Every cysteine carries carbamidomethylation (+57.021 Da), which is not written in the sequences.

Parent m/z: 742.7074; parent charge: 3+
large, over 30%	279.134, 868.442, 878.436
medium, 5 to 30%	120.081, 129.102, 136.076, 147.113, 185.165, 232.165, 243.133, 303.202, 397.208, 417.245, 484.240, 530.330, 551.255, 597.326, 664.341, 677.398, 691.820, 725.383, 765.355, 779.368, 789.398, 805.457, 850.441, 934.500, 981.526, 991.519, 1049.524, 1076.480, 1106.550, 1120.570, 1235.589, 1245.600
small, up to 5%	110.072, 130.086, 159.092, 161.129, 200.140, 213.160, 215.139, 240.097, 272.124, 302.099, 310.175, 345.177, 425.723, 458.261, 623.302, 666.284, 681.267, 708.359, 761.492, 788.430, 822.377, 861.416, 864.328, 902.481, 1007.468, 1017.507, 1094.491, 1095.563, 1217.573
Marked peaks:
| m/z | ion |
|---|---|
| 129.102 | y1-H2O |
| 130.086 | y1-NH3 |
| 136.076 | Y immonium |
| 147.113 | y1 |
| 310.175 | y2 |
| 345.177 | b3 |
| 397.208 | y3 |
| 425.723 | y7-H2O²⁺ |
| 458.261 | b4 |
| 484.240 | y4 |
| 597.326 | y5 |
| 623.302 | b11²⁺ |
| 708.359 | y6-NH3 |
| 725.383 | y6 |
| 789.398 | b7 |
| 868.442 | y7 |
| 902.481 | b8 |
| 981.526 | y8 |
| 1017.507 | b9 |
| 1095.563 | y9 |
| 1245.600 | b11 |
ID: SKELTTEIDNNIE[+14.0157]QISSYK
Conf.: 90%
Modified residues: methylation on E13; Formula: C95H156N24O37; Theoretical neutral mass: 2225.1063 Da; Share of listed intensity explained: 28%; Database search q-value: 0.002; Residues the ladder does not order: S1-E3, T5-E7

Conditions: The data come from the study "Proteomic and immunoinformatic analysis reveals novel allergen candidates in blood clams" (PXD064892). Lyophilized clam soft tissue; 2D gel spots excised, Coomassie stained, in-gel trypsin digested, C18 StageTip desalted; nanoLC (EASY-nLC 1000, C18) coupled to Q Exactive HF MS/MS. In-solution S-Trap digests run on Orbitrap Exploris 240. Peptides were produced with trypsin as the protease. Instrument of acquisition: Orbitrap Exploris 240.